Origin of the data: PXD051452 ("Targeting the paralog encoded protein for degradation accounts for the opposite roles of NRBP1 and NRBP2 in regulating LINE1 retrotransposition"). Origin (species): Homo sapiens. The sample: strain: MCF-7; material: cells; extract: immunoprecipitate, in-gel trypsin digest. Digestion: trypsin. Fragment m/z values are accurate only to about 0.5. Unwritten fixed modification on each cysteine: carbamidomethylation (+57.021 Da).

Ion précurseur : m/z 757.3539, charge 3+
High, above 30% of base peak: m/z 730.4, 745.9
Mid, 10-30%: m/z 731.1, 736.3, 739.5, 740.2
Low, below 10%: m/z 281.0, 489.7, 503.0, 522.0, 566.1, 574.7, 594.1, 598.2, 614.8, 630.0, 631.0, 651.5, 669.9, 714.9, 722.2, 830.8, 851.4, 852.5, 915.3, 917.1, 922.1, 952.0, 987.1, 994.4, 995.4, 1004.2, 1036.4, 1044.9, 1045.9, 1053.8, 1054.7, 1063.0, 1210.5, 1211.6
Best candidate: QAVEM[Oxidation]KNDKSEE[Methyl]EQSSSSVK
Confidence in the match: speculative
Runners-up: QAVEM[Oxidation]KNDKSE[Methyl]EEQSSSSVK - speculative
Peak identities, assuming the first:
| m/z | ion |
|---|---|
| 594.1 | y6 |
| 722.2 | y7 |
| 851.4 | y8 |
| 994.4 | y9 |
| 1210.5 | y11 |
| 922.1 | y16²⁺ |
| 281.0 | b3-H2O |
| 915.3 | b8-NH3 |
| 852.5 | y8 isotope |
| 1211.6 | y11 isotope |